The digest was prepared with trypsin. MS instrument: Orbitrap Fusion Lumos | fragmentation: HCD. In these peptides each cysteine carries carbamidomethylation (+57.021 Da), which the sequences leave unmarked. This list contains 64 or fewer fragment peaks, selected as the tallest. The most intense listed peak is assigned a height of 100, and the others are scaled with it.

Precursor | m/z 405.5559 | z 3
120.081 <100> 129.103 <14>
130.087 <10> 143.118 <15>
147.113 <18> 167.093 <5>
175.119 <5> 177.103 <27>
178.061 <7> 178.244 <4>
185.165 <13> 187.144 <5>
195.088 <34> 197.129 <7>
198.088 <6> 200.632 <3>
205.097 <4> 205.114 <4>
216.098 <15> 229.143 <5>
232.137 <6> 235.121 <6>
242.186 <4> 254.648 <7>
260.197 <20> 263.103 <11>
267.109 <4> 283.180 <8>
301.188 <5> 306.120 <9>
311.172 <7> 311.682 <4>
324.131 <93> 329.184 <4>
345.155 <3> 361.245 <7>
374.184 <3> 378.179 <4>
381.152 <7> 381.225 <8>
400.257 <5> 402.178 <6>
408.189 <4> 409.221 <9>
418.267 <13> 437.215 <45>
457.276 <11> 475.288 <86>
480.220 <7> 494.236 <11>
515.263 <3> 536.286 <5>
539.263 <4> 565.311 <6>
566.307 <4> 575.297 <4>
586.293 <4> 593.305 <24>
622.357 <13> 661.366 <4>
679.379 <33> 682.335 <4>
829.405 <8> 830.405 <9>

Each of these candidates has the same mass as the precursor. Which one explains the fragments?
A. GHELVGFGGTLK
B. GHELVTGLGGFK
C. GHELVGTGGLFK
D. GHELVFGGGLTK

Result: A, GHELVGFGGTLK. For the b and y ions, the match counts are 13 for A, 6 for B, 9 for C and 9 for D.

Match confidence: 0.99
Peak annotations:
120.081: Imm-F
129.103: y1-H2O
130.087: y1-NH3
147.113: y1
167.093: a2
177.103: int(GF-CO)
195.088: b2
198.088: int(GGT-H2O)
200.632: y4-H2O++
205.097: int(GF)
216.098: int(GGT)
229.143: y5-H2O++
242.186: y2-H2O
260.197: y2
267.109: int(HE)
306.120: b3-H2O
311.682: y6++
324.131: b3
329.184: int(GGTL)
361.245: y3
400.257: y4-H2O
409.221: a4
418.267: y4
437.215: b4
457.276: y5-H2O
475.288: y5
536.286: b5
565.311: a6
575.297: b6-H2O
593.305: b6
622.357: y6
661.366: y7-H2O
679.379: y7